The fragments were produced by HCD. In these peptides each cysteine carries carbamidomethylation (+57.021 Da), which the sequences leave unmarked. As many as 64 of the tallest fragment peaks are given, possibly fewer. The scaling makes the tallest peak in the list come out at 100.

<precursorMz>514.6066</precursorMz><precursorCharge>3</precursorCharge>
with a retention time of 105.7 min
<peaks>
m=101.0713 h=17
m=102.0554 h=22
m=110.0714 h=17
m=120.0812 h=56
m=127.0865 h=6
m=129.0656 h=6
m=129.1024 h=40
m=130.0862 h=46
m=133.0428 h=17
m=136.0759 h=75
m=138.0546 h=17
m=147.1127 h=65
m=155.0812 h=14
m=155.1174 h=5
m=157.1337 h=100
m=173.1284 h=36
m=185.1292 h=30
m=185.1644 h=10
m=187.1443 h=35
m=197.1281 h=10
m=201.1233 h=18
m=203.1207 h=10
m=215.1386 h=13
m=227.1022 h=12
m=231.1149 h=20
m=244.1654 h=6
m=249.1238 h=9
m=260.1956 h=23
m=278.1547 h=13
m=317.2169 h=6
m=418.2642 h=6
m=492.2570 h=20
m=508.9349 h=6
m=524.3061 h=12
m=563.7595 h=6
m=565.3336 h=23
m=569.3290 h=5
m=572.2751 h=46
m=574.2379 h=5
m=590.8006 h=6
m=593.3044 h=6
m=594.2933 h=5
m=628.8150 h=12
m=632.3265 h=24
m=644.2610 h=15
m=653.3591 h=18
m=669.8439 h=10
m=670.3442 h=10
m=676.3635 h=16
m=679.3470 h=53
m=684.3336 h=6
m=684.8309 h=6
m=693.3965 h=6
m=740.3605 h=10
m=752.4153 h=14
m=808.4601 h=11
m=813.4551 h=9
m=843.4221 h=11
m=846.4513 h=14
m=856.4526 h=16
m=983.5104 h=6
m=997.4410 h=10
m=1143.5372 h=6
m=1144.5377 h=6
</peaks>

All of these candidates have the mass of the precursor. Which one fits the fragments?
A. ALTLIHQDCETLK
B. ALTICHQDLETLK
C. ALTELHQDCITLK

Candidate B, ALTICHQDLETLK. b and y ions matched: 7 for A, 10 for B and 5 for C.

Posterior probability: 99%
Labelled peaks: 157.1337 is a(2) | 147.1127 is y(1) | 679.3470 is y(11)^2 | 572.2751 is y(9)^2 | 130.0862 is y(1)-NH3 | 129.1024 is y(1)-H2O | 185.1292 is b(2) | 260.1956 is y(2) | 102.0554 is immonium E | 492.2570 is y(8)^2 | 101.0713 is immonium Q | 133.0428 is immonium C(cam) | 110.0714 is immonium H | 846.4513 is y(7) | 628.8150 is y(10)^2 | 670.3442 is y(11)-H2O^2 | 1144.5377 is y(9) M+1 | 983.5104 is y(8) | 508.9349 is precursor-NH3^3 | 1143.5372 is y(9) | 563.7595 is y(9)-NH3^2